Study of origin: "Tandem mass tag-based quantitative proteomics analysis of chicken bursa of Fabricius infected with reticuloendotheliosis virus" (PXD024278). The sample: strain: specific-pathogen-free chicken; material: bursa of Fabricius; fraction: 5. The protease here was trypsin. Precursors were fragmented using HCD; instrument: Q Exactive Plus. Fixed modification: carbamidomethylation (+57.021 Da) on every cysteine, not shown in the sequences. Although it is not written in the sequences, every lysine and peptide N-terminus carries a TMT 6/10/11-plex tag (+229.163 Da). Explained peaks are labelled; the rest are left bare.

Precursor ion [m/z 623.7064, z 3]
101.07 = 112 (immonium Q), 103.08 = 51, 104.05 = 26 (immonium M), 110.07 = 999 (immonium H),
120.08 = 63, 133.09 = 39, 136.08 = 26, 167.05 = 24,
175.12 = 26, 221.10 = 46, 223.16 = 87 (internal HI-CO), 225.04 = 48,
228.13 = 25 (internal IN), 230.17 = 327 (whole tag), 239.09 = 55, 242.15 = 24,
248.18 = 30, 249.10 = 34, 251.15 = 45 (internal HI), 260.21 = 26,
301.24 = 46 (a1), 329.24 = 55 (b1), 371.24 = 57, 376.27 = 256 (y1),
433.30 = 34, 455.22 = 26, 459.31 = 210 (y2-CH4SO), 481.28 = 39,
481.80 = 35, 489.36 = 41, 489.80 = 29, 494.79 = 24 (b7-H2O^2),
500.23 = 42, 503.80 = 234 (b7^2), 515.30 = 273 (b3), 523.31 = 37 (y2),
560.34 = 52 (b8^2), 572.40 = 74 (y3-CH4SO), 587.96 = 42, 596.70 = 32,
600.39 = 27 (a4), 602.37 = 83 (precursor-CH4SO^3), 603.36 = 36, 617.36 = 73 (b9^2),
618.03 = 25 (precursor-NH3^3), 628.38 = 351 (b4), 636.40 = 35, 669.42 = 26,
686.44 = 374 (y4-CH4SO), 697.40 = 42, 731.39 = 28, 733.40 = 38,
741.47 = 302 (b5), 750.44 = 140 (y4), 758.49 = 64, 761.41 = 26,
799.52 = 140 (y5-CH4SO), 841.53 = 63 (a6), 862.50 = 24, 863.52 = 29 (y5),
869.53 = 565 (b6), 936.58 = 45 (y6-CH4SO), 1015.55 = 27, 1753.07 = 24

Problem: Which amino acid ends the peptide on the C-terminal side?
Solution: Lysine, i.e. K.

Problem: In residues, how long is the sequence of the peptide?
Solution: It has 12 residues.

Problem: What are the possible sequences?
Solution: {"VADLLQHINLM(ox)K": "99%"}